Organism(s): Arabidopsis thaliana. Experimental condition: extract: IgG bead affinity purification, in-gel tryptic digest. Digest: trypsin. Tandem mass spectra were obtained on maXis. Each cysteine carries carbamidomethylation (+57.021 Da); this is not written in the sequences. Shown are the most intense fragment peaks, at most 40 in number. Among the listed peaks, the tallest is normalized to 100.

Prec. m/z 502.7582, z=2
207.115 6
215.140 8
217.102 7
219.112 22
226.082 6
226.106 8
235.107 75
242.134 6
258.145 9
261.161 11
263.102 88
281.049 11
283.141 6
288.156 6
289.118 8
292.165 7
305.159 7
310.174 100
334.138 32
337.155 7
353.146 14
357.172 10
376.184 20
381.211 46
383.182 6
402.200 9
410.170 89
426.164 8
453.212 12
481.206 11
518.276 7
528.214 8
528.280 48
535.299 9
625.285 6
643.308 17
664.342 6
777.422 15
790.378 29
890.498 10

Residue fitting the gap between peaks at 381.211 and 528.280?
Here the gap is 147.069, a match for phenylalanine (F) with its residue mass of 147.068.

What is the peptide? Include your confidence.
TLFDFAYK
How sure: very strong
Close rivals: n/a

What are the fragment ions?
| m/z | ion |
|---|---|
| 310.174 | y(2) |
| 410.170 | internal FDF |
| 528.280 | y(4) |
| 381.211 | y(3) |
| 334.138 | internal DFA |
| 790.378 | y(6) |
| 376.184 | internal LFD |
| 643.308 | y(5) |
| 481.206 | internal FDFA |
| 215.140 | b(2) |
| 292.165 | y(2)-H2O |

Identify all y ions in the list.
y2, y3, y4, y5 and y6.

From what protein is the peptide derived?
Long chain acyl-CoA synthetase 8 (LACS8, Q9SJD4), residues 402 to 409; the same sequence is also encoded elsewhere (other genes: 2).